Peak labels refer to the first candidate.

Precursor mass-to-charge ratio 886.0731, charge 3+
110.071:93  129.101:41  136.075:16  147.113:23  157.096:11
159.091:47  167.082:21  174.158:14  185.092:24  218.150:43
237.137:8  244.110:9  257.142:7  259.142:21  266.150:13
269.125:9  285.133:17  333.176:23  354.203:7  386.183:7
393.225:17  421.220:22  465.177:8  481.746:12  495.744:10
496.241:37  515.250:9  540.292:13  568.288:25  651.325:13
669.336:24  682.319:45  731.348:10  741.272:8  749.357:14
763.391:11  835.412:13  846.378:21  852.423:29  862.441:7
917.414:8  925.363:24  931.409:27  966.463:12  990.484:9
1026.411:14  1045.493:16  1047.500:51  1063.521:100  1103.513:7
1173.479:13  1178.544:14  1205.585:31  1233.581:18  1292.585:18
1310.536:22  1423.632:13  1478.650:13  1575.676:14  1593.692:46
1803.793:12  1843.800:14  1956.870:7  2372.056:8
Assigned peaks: 147.113 -> y1 +K; 218.150 -> y2 +A; 333.176 -> y3 +D; 496.241 -> y4 +Y; 682.319 -> y5 +W; 852.423 -> y7 +GL; 966.463 -> y8 +N; 1063.521 -> y9 +P; 1178.544 -> y10 +D; 1292.585 -> y11 +N; 1423.632 -> y12 +M; 1803.793 -> y15 +HGW; 185.092 -> b2 +PS; 421.220 -> b4 +VH; 568.288 -> b5 +F; 669.336 -> b6 +T; 990.484 -> b9 +PSH; 495.744 -> b9^2; 1047.500 -> b10 +G; 1233.581 -> b11 +W; 1593.692 -> b14 +MND; 931.409 -> b17^2 +PNG; 129.101 -> y1-H2O; 167.082 -> b2-H2O; 266.150 -> b3-H2O; 651.325 -> b6-H2O; 835.412 -> b8-H2O; 515.250 -> b10-H2O^2; 1575.676 -> b14-H2O; 1843.800 -> b17-H2O; 1956.870 -> b18-H2O; 157.096 -> a2; 393.225 -> a4; 540.292 -> a5; 1205.585 -> a11; 244.110 -> GW internal; 257.142 -> HF-CO internal; 269.125 -> PNG internal; 285.133 -> HF internal; 386.183 -> HFT internal; 465.177 -> WYD internal; 731.348 -> PNGLWY internal; 110.071 -> Imm-H; 136.075 -> Imm-Y; 159.091 -> Imm-W
Likeliest peptide: PSVHFTPSHGWMNDPNGLWYDAK
Assignment confidence: 99%
Could also be: none
Mods: none | Monoisotopic mass: 2655.1965 Da | Intensity explained: 81% | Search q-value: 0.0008 | Order not fixed by the main ion series: P1-S2, V3-H4, P7-S8

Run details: Proteolytic enzyme: trypsin.